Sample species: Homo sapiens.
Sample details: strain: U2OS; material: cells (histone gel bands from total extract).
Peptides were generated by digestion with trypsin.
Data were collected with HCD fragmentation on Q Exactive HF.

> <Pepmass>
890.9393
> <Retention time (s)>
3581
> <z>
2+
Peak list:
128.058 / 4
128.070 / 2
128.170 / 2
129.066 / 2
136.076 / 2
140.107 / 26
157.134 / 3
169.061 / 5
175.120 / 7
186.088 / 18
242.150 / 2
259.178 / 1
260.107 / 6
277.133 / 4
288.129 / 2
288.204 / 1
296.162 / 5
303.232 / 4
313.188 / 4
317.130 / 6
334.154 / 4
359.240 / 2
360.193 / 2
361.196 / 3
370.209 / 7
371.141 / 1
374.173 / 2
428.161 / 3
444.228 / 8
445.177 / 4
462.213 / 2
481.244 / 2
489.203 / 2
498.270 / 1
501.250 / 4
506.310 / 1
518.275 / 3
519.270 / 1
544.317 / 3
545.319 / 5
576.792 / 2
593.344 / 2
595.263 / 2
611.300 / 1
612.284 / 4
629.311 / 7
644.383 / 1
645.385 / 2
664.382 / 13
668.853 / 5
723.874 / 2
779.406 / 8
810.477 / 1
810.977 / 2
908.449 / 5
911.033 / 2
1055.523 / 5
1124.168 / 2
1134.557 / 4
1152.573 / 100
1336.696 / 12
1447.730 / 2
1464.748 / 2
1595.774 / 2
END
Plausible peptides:
* GQMQK(prop)PFEDASFALR	90%
Chemical formula: C79H121N21O24S | Error: +1.5 ppm | Cleavages seen: 13 of 14 | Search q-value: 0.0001 | Neutral mass: 1779.864 Da | Order not fixed by the main ion series: G1-Q2
Peak identities: y1 = 175.120, y2 = 288.204, y3 = 359.240, y4 = 506.310, y5 = 593.344, y6 = 664.382, y7 = 779.406, y8 = 908.449, y9 = 1055.523, y10 = 1152.573, y10++ = 576.792, y11 = 1336.696, y11++ = 668.853, y12 = 1464.748, b2 = 186.088, b3 = 317.130, b5 = 629.311, y10-H2O = 1134.557, y12-NH3 = 1447.730, y12-H2O++ = 723.874, b2-NH3 = 169.061, b4-NH3 = 428.161, b5-H2O = 611.300, b5-NH3 = 612.284, int QM = 260.107, int QK(prop) = 313.188, int PFE = 374.173, int MQK(prop) = 444.228, int PFED = 489.203